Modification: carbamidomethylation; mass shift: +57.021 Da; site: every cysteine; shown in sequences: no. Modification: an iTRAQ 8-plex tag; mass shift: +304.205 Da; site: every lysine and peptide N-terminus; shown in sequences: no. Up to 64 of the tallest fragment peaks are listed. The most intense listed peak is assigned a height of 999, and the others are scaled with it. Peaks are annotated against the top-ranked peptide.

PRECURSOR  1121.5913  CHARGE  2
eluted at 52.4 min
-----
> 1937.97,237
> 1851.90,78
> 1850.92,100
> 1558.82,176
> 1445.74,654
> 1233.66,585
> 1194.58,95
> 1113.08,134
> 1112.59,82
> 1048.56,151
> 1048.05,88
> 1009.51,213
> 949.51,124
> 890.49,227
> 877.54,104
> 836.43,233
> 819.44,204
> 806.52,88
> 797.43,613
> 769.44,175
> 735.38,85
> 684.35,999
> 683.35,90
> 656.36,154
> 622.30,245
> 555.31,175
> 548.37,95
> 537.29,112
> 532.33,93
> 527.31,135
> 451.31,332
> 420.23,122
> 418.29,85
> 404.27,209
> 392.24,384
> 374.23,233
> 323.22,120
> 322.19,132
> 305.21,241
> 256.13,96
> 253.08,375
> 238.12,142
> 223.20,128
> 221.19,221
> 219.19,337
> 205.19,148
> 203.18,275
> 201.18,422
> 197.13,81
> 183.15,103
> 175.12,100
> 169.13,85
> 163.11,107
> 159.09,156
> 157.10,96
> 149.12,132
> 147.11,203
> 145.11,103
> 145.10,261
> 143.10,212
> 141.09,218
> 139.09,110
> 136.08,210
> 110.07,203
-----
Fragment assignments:
322.19 → y2
622.30 → y5
735.38 → y6
836.43 → y7
949.51 → y8
1048.56 → y9
1233.66 → y11
1445.74 → y13
1558.82 → y14
1850.92 → y16
392.24 → b1
555.31 → b2
684.35 → b3
797.43 → b4
1009.51 → b6
1194.58 → b8
537.29 → b2-H2O
527.31 → a2
656.36 → a3
769.44 → a4
1112.59 → precursor-H2O^2
1113.08 → precursor-NH3^2
136.08 → immonium Y
Shortlist:
1. SYELPDGQVITIGNERF (99%)
Modifications: only the fixed ones | Elemental formula: C93[13C]7H156N25[15N]O32 | Calculated monoisotopic mass: 2241.1584 Da | Mass error: +4.3 ppm | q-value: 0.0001 | Measured neutral mass: 2241.168 Da | Termini: one end was not made by the enzyme

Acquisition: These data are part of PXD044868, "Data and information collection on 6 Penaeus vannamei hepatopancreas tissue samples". This sample is of Penaeus vannamei origin. Sample details: material: hepatopancreas; treatment: white spot syndrome virus infection; time: 12 h post infection. The proteins had been digested by trypsin. The experiment used Q Exactive HF as its mass spectrometer.